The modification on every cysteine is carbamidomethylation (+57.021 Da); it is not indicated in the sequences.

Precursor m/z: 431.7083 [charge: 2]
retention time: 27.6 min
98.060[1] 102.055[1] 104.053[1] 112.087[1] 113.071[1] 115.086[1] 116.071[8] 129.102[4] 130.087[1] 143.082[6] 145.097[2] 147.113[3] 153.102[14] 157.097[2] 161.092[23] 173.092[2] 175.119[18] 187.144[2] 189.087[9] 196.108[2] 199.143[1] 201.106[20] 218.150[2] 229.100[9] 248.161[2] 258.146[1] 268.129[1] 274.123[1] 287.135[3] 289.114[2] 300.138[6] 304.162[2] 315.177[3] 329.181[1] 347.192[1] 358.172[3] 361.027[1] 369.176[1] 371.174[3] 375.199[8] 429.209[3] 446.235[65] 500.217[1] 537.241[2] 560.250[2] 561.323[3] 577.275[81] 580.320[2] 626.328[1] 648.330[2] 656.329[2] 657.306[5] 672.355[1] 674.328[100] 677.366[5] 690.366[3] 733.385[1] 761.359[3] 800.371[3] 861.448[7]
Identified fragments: 175.119 y1, 304.162 y2, 375.199 y3, 446.235 y4, 577.275 y5, 674.328 y6, 761.359 y7, 189.087 b2, 287.135 y2-17, 358.172 y3-17, 429.209 y4-17, 560.250 y5-17, 657.306 y6-17, 268.129 b3-18, 161.092 a2, 258.146 a3, 115.086 internal-AA-28, 143.082 internal-AA, 201.106 internal-PM-28, 229.100 internal-PM, 274.123 internal-MAA, 300.138 internal-PMA, 371.174 internal-PMAA, 500.217 internal-PMAAE, 102.055 imm E, 104.053 imm M, 112.087 imm R-17
Proposed peptide: TSPMAAER
Confidence in the match: 99%
Chemical formula: C34H59N11O13S
Calculated mass: 861.4015 Da
Precursor error: +0.7 ppm
Matched intensity: 81%
Bonds covered: 7 of 7
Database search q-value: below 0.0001
Neutral mass: 861.402 Da

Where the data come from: The sample: organism: Cuerna striata; material: spermatostyles (pooled from several males); extract: SDS-PAGE gel slice, in-gel tryptic digest; fraction: gel slice 2. The proteins had been digested by trypsin. Recorded on Orbitrap Fusion Lumos.